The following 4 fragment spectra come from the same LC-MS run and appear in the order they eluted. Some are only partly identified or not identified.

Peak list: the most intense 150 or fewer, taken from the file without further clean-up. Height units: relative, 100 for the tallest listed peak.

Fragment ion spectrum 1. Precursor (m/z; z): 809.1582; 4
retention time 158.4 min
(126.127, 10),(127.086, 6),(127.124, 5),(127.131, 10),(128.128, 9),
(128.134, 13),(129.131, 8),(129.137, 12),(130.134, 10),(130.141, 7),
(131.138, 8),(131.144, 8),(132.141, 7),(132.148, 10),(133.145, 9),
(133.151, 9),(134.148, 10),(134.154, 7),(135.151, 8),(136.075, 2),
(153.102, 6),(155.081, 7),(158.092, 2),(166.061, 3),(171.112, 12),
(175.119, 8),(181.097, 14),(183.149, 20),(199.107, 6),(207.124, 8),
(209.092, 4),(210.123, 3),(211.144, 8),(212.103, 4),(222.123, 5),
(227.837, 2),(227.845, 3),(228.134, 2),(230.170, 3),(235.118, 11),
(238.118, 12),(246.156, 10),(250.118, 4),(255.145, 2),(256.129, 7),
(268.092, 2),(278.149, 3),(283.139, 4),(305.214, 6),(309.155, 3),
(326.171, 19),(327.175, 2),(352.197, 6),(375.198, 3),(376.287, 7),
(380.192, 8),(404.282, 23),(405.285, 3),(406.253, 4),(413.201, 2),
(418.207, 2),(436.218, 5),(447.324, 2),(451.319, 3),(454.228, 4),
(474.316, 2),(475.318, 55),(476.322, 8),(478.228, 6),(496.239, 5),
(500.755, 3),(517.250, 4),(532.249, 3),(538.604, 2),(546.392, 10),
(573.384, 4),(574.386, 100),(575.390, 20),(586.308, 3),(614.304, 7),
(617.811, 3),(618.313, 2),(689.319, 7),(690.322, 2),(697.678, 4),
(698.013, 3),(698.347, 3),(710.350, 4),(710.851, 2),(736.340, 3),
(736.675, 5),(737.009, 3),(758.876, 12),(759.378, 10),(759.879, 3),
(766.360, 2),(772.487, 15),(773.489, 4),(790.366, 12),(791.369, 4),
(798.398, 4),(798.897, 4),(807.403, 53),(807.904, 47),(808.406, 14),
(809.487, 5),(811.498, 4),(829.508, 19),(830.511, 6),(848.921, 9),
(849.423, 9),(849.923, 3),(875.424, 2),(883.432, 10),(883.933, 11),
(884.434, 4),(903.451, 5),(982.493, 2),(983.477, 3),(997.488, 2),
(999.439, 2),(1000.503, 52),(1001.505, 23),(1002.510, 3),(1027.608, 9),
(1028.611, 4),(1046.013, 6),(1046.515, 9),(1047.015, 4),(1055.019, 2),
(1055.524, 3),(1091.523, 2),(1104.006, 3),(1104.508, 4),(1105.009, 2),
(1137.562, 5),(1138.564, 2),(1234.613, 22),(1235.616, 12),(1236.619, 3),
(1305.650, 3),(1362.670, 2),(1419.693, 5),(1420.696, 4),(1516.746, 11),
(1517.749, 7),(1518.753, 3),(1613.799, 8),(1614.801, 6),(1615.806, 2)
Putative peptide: (+304.21)-VAVPTGPTPLDST(+79.97)PPGGAPHPLTGQEEAR (strong, 90%); (+304.21)-VAVPTGPTPLDS(+79.97)TPPGGAPHPLTGQEEAR (very weak, 5%)
Mods: a TMTpro tag on the N-terminus and phosphorylation on T13
Calculated monoisotopic mass: 3232.6090 Da
Bonds covered: 20 of 28
Protein's organism: Homo sapiens
Measured neutral mass: 3232.604 Da
Explained peaks for the first candidate:
  126.127 tag reporter
  127.086 GP-CO internal
  127.124 tag reporter
  127.131 tag reporter
  128.128 tag reporter
  128.134 tag reporter
  129.131 tag reporter
  129.137 tag reporter
  130.134 tag reporter
  130.141 tag reporter
  131.138 tag reporter
  131.144 tag reporter
  132.141 tag reporter
  132.148 tag reporter
  133.145 tag reporter
  133.151 tag reporter
  134.148 tag reporter
  134.154 tag reporter
  135.151 tag reporter
  155.081 GP internal
  158.092 y1-NH3
  171.112 AV internal
  175.119 y1
  181.097 PT-H2O internal
  183.149 PL-CO internal
  199.107 PT internal
  207.124 PH-CO internal
  211.144 PL internal
  212.103 PGG internal
  235.118 PH internal
  238.118 PTG-H2O internal
  246.156 y2
  256.129 PTG internal
  283.139 PGGA internal
  305.214 cleaved tag
  309.155 PPGG internal
  326.171 PLD internal
  327.175 PLD internal iso1
  375.198 y3
  376.287 a1
  380.192 PPGGA internal
  404.282 b1
  405.285 b1 iso1
  413.201 PLDS internal
  447.324 a2
  454.228 PTGPT internal
  475.318 b2
  476.322 b2 iso1
  500.755 y9²⁺
  517.250 PGGAPH internal
  538.604 y16³⁺
  546.392 a3
  574.386 b3
  575.390 b3 iso1
  617.811 y11²⁺
  618.313 y11²⁺ iso1
  689.319 y6
  690.322 y6 iso1
  710.350 y14²⁺
  710.851 y14²⁺ iso1
  736.340 y21³⁺
  736.675 y21³⁺ iso1
  737.009 y21³⁺ iso2
  758.876 y15²⁺
  759.378 y15²⁺ iso1
  759.879 y15²⁺ iso2
  772.487 b5
  773.489 b5 iso1
  790.366 y7
  791.369 y7 iso1
  798.398 y16-H2O²⁺
  798.897 y16-H2O²⁺ iso1
  807.403 y16²⁺
  807.904 y16²⁺ iso1
  808.406 y16²⁺ iso2
  811.498 b6-H2O
  829.508 b6
  830.511 b6 iso1
  848.921 y17-H3PO4²⁺
  849.423 y17-H3PO4²⁺ iso1
  849.923 y17-H3PO4²⁺ iso2
  903.451 y8
  982.493 y9-H2O
  983.477 y9-NH3
  1000.503 y9
  1001.505 y9 iso1
  1002.510 y9 iso2
  1027.608 b8
  1028.611 b8 iso1
  1055.019 y21-H3PO4²⁺
  1055.524 y21-H3PO4²⁺ iso1
  1104.006 y21²⁺
  1104.508 y21²⁺ iso1
  1105.009 y21²⁺ iso2
  1137.562 y10
  1138.564 y10 iso1
  1234.613 y11
  1235.616 y11 iso1
  1236.619 y11 iso2
  1305.650 y12
  1362.670 y13
  1419.693 y14
  1420.696 y14 iso1
  1516.746 y15
  1517.749 y15 iso1
  1518.753 y15 iso2
  1613.799 y16
  1614.801 y16 iso1
  1615.806 y16 iso2

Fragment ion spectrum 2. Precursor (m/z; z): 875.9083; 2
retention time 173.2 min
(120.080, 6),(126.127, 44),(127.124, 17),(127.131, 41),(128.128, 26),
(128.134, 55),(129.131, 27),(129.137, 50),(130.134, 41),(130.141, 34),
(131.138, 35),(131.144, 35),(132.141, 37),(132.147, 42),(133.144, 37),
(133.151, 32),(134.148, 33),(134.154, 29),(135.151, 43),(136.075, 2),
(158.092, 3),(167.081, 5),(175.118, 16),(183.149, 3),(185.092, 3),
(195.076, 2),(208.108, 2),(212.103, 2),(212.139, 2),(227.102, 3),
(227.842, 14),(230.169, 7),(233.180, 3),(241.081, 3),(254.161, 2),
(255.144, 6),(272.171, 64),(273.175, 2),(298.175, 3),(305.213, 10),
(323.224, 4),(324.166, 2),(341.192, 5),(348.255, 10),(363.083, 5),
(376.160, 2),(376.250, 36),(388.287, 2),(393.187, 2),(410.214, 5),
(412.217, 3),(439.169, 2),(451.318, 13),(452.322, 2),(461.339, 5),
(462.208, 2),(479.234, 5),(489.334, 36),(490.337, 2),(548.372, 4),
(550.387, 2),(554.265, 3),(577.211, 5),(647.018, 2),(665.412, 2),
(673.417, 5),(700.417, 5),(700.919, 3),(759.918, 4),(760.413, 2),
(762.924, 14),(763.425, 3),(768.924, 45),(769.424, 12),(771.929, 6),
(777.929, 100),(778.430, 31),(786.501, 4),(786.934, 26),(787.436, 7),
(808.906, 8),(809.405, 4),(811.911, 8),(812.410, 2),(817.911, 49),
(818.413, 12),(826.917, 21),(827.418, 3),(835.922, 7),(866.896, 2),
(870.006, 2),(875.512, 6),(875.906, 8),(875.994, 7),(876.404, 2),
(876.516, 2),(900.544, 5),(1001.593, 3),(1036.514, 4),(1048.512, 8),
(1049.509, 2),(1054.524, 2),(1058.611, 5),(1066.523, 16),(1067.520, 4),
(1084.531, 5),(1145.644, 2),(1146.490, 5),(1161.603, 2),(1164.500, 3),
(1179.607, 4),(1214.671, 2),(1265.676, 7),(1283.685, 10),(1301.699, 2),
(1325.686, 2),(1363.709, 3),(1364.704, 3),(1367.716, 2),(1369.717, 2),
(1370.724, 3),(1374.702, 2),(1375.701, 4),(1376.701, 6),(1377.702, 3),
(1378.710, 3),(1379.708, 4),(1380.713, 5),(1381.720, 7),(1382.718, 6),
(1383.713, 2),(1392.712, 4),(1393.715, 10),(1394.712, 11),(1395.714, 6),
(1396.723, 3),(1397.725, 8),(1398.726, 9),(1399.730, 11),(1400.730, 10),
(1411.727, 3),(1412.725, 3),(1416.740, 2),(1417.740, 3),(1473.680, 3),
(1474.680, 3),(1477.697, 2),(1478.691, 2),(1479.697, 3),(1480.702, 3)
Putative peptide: (+304.21)-ALPSLNTGSS(+79.97)S(+79.97)PR (strong, 95%)
Mods: a TMTpro tag on the N-terminus, phosphorylation on S10 and phosphorylation on S11
Calculated monoisotopic mass: 1749.8024 Da
Bonds covered: 11 of 12
Protein's organism: Homo sapiens
Measured neutral mass: 1749.802 Da
Explained peaks:
  126.127 tag reporter
  127.124 tag reporter
  127.131 tag reporter
  128.128 tag reporter
  128.134 tag reporter
  129.131 tag reporter
  129.137 tag reporter
  130.134 tag reporter
  130.141 tag reporter
  131.138 tag reporter
  131.144 tag reporter
  132.141 tag reporter
  132.147 tag reporter
  133.144 tag reporter
  133.151 tag reporter
  134.148 tag reporter
  134.154 tag reporter
  135.151 tag reporter
  158.092 y1-NH3
  175.118 y1
  254.161 y2-H2O
  255.144 y2-NH3
  272.171 y2
  273.175 y2 iso1
  298.175 LPS internal
  305.213 cleaved tag
  341.192 y3-H3PO4
  348.255 a1
  376.250 b1
  412.217 PSLN internal
  439.169 y3
  461.339 a2
  489.334 b2
  490.337 b2 iso1
  673.417 b4
  786.501 b5
  826.917 precursor-H3PO4²⁺
  827.418 precursor-H3PO4²⁺ iso1
  866.896 precursor-H2O²⁺
  875.906 precursor²⁺
  876.404 precursor²⁺ iso1
  900.544 b6
  1001.593 b7
  1058.611 b8
  1145.644 b9
  1164.500 y11-H3PO4
  1214.671 b10-H3PO4

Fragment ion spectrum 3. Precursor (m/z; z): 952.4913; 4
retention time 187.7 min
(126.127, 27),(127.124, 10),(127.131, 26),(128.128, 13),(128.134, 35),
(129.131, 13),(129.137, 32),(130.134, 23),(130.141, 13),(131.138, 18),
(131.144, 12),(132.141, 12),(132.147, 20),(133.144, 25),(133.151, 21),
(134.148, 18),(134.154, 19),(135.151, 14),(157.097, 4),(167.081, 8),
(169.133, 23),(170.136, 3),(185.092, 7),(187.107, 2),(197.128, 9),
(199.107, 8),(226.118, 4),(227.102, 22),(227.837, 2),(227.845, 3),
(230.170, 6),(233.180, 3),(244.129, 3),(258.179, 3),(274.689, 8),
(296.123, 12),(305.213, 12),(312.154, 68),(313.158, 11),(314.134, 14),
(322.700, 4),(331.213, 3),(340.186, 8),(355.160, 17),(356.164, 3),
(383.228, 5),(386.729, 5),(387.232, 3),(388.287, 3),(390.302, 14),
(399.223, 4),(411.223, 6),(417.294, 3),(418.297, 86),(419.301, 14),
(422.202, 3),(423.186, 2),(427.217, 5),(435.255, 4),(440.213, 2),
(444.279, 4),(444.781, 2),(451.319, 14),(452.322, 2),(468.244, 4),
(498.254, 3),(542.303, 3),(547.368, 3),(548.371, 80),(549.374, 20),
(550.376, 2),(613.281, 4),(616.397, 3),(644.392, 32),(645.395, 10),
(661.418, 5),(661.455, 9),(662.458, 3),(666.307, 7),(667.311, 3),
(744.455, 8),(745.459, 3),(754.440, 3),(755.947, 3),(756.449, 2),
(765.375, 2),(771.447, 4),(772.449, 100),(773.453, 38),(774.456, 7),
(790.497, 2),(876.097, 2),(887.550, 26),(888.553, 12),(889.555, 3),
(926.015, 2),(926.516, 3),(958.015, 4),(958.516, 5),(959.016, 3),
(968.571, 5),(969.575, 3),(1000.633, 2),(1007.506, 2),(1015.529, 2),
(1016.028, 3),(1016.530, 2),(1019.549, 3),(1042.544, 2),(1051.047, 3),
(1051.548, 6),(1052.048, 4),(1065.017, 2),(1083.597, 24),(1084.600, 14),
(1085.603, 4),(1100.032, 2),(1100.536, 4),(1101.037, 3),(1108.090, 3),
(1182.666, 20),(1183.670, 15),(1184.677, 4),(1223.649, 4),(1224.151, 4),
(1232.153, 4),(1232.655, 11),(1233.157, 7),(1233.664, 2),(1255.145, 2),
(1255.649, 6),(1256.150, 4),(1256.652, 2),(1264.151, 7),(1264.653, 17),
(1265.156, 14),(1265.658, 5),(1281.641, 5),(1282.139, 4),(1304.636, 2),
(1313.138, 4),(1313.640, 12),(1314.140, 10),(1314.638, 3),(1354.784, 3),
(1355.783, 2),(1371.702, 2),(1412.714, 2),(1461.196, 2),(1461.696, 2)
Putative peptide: (+304.21)-LPEQPVDVPSEIADS(+79.97)SM(+15.99)TRPQELPELPK(+304.21) (weak, 45%); (+304.21)-LPEQPVDVPSEIADSS(+79.97)M(+15.99)TRPQELPELPK(+304.21) (very weak, 35%); (+304.21)-LPEQPVDVPSEIADSSM(+15.99)T(+79.97)RPQELPELPK(+304.21) (very weak, 15%)
Protein's organism: Homo sapiens
Measured neutral mass: 3805.936 Da
Explained peaks for the first candidate:
  126.127 tag reporter
  127.124 tag reporter
  127.131 tag reporter
  128.128 tag reporter
  128.134 tag reporter
  129.131 tag reporter
  129.137 tag reporter
  130.134 tag reporter
  130.141 tag reporter
  131.138 tag reporter
  131.144 tag reporter
  132.141 tag reporter
  132.147 tag reporter
  133.144 tag reporter
  133.151 tag reporter
  134.148 tag reporter
  134.154 tag reporter
  135.151 tag reporter
  157.097 PS-CO internal
  167.081 PS-H2O internal
  169.133 PV-CO internal
  170.136 PV-CO internal iso1
  185.092 PS internal
  197.128 PV internal
  199.107 PE-CO internal
  226.118 QP internal
  227.102 PE internal
  274.689 y2²⁺
  296.123 PSE-H2O internal
  305.213 cleaved tag
  312.154 PVD internal
  313.158 PVD internal iso1
  314.134 PSE internal
  340.186 ELP internal
  355.160 PEQ internal
  356.164 PEQ internal iso1
  390.302 a1
  411.223 PVDV internal
  418.297 b1
  419.301 b1 iso1
  427.217 PSEI internal
  440.213 QPVD internal
  444.279 y5²⁺
  444.781 y5²⁺ iso1
  451.319 y1
  452.322 y1 iso1
  468.244 PQEL internal
  498.254 PSEIA internal
  548.371 y2
  549.374 y2 iso1
  550.376 y2 iso2
  613.281 PSEIAD internal
  616.397 a3
  644.392 b3
  645.395 b3 iso1
  661.455 y3
  662.458 y3 iso1
  666.307 PEQPVD internal
  667.311 PEQPVD internal iso1
  744.455 a4
  745.459 a4 iso1
  754.440 b4-H2O
  755.947 y10²⁺
  756.449 y10²⁺ iso1
  772.449 b4
  773.453 b4 iso1
  774.456 b4 iso2
  790.497 y4
  887.550 y5
  888.553 y5 iso1
  889.555 y5 iso2
  958.015 y14-H3PO4²⁺
  958.516 y14-H3PO4²⁺ iso1
  959.016 y14-H3PO4²⁺ iso2
  968.571 b6
  969.575 b6 iso1
  1000.633 y6
  1015.529 y15-H3PO4²⁺
  1016.028 y15-H3PO4²⁺ iso1
  1016.530 y15-H3PO4²⁺ iso2
  1051.047 y16-H3PO4²⁺
  1051.548 y16-H3PO4²⁺ iso1
  1052.048 y16-H3PO4²⁺ iso2
  1083.597 b7
  1084.600 b7 iso1
  1085.603 b7 iso2
  1100.032 y16²⁺
  1100.536 y16²⁺ iso1
  1101.037 y16²⁺ iso2
  1182.666 b8
  1183.670 b8 iso1
  1184.677 b8 iso2
  1264.151 y20-H3PO4²⁺
  1264.653 y20-H3PO4²⁺ iso1
  1265.156 y20-H3PO4²⁺ iso2
  1265.658 y20-H3PO4²⁺ iso3
  1304.636 y20-NH3²⁺
  1313.138 y20²⁺
  1313.640 y20²⁺ iso1
  1314.140 y20²⁺ iso2
  1314.638 y20²⁺ iso3
  1354.784 y9
  1355.783 y9 iso1
  1461.196 y23-NH3²⁺
  1461.696 y23-NH3²⁺ iso1

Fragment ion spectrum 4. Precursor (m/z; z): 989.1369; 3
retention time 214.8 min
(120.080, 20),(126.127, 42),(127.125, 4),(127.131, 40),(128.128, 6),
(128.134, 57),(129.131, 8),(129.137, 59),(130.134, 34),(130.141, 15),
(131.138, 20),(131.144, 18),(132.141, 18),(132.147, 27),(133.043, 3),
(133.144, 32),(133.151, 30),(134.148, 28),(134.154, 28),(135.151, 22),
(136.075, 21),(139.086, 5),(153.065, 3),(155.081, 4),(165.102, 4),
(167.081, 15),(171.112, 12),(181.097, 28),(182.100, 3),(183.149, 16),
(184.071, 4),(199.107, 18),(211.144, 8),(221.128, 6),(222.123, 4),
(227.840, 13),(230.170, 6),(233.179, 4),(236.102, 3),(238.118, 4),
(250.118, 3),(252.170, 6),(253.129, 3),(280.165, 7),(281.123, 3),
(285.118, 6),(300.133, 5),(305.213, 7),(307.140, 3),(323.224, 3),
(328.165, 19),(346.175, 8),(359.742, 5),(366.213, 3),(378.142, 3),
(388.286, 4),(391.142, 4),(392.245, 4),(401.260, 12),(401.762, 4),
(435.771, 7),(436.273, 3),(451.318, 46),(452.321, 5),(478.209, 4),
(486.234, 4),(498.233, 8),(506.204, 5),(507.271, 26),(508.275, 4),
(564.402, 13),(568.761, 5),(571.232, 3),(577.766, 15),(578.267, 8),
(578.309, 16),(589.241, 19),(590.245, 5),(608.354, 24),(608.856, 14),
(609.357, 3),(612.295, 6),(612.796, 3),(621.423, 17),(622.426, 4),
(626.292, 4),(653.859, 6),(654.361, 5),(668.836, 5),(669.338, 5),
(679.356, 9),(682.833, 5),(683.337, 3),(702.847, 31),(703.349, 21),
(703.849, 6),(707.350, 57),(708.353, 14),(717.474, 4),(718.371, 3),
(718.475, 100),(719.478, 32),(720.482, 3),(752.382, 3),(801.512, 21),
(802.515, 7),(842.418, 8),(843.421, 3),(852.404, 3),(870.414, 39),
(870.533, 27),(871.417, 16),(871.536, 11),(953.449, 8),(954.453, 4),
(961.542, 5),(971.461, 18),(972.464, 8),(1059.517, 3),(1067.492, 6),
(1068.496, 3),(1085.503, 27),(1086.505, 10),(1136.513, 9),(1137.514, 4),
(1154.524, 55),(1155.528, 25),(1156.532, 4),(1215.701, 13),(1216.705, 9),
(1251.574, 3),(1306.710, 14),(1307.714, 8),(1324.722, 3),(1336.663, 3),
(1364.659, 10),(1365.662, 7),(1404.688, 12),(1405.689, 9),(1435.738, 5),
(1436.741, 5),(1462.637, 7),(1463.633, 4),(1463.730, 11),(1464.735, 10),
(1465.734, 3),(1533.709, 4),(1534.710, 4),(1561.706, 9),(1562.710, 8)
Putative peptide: (+304.21)-SDAEYTNS(+79.97)PLVPTFC(+57.02)T(+79.97)PGLK(+304.21) (very strong, 99%)
Mods: a TMTpro tag on the N-terminus, phosphorylation on S8, carbamidomethylation on C15, phosphorylation on T16 and a TMTpro tag on K20
Calculated monoisotopic mass: 2964.3878 Da
Bonds covered: 14 of 19
Protein's organism: Homo sapiens
Measured neutral mass: 2964.389 Da
Explained peaks:
  120.080 imm(F)
  126.127 tag reporter
  127.125 tag reporter
  127.131 tag reporter
  128.128 tag reporter
  128.134 tag reporter
  129.131 tag reporter
  129.137 tag reporter
  130.134 tag reporter
  130.141 tag reporter
  131.138 tag reporter
  131.144 tag reporter
  132.141 tag reporter
  132.147 tag reporter
  133.043 imm(C(cam))
  133.144 tag reporter
  133.151 tag reporter
  134.148 tag reporter
  134.154 tag reporter
  135.151 tag reporter
  136.075 imm(Y)
  155.081 PG internal
  171.112 GL internal
  181.097 PT-H2O internal
  182.100 PT-H2O internal iso1
  183.149 PL-CO internal
  199.107 PT internal
  211.144 PL internal
  305.213 cleaved tag
  328.165 PTF-H2O internal
  346.175 PTF internal
  359.742 y4²⁺
  378.142 S(+79.97)PL internal
  392.245 b1
  401.260 y5-H3PO4²⁺
  401.762 y5-H3PO4²⁺ iso1
  451.318 y1
  452.321 y1 iso1
  506.204 PTFC(+57.02) internal
  507.271 b2
  508.275 b2 iso1
  564.402 y2
  578.309 b3
  621.423 y3
  622.426 y3 iso1
  653.859 y9-H3PO4²⁺
  654.361 y9-H3PO4²⁺ iso1
  679.356 a4
  702.847 y9²⁺
  703.349 y9²⁺ iso1
  703.849 y9²⁺ iso2
  707.350 b4
  708.353 b4 iso1
  718.475 y4
  719.478 y4 iso1
  720.482 y4 iso2
  752.382 y10²⁺
  801.512 y5-H3PO4
  802.515 y5-H3PO4 iso1
  842.418 a5
  843.421 a5 iso1
  852.404 b5-H2O
  870.414 b5
  871.417 b5 iso1
  953.449 b6-H2O
  954.453 b6-H2O iso1
  961.542 y6-H3PO4
  971.461 b6
  972.464 b6 iso1
  1059.517 y6
  1067.492 b7-H2O
  1068.496 b7-H2O iso1
  1085.503 b7
  1086.505 b7 iso1
  1154.524 b8-H3PO4
  1155.528 b8-H3PO4 iso1
  1156.532 b8-H3PO4 iso2
  1251.574 b9-H3PO4
  1306.710 y9-H3PO4
  1307.714 y9-H3PO4 iso1
  1364.659 b10-H3PO4
  1365.662 b10-H3PO4 iso1
  1404.688 y9
  1405.689 y9 iso1
  1462.637 b10
  1463.633 b10 iso1
  1463.730 b11-H3PO4
  1464.735 b11-H3PO4 iso1
  1465.734 b11-H3PO4 iso2
  1533.709 a11
  1534.710 a11 iso1
  1561.706 b11
  1562.710 b11 iso1

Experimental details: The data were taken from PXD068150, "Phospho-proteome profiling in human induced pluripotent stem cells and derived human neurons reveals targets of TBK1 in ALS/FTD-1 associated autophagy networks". The sample derives from Homo sapiens. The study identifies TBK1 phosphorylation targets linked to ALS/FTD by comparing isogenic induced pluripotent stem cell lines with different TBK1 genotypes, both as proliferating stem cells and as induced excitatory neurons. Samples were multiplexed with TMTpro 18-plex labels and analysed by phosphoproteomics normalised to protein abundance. The sample: method: TMTpro 18-plex, Orbitrap HCD MS2. Protein cleavage by trypsin. Fragmentation mode: HCD.